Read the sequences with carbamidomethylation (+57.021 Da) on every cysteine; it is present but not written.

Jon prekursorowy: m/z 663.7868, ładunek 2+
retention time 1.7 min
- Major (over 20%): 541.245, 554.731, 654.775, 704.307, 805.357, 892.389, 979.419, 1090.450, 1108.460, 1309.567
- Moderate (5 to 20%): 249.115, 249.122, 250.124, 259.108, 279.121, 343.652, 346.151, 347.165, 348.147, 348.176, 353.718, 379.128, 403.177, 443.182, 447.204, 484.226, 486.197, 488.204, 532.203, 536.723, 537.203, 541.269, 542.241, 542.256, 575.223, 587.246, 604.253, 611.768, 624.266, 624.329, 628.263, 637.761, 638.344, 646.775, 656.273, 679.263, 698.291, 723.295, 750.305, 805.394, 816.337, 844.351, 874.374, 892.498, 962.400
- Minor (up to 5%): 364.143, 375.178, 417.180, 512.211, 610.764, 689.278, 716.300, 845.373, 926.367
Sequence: AFESSTYGHDGR 99%
Modifications: none; Elemental formula: C56H79N17O21; Theoretical neutral mass: 1325.5636 Da; Mass error: -3.5 ppm; Share of listed intensity explained: 61%; Measured neutral mass: 1325.559 Da; Order not shown by the fragments: D10-R12
Annotation: 343.652 y6-H2O++; 347.165 y3; 348.147 b3; 403.177 y7++; 417.180 b4-H2O; 484.226 y4; 541.245 y5; 554.731 y10++; 628.263 y11++; 654.775 precursor-H2O++; 704.307 y6; 805.357 y7; 874.374 y8-H2O; 892.389 y8; 962.400 b9-H2O; 979.419 y9; 1090.450 y10-H2O; 1108.460 y10

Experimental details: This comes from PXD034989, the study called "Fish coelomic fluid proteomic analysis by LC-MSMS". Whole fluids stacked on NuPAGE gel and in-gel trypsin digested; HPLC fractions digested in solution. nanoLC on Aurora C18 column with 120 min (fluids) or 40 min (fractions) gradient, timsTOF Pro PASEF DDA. The sample was digested using trypsin. The instrument used was timsTOF Pro.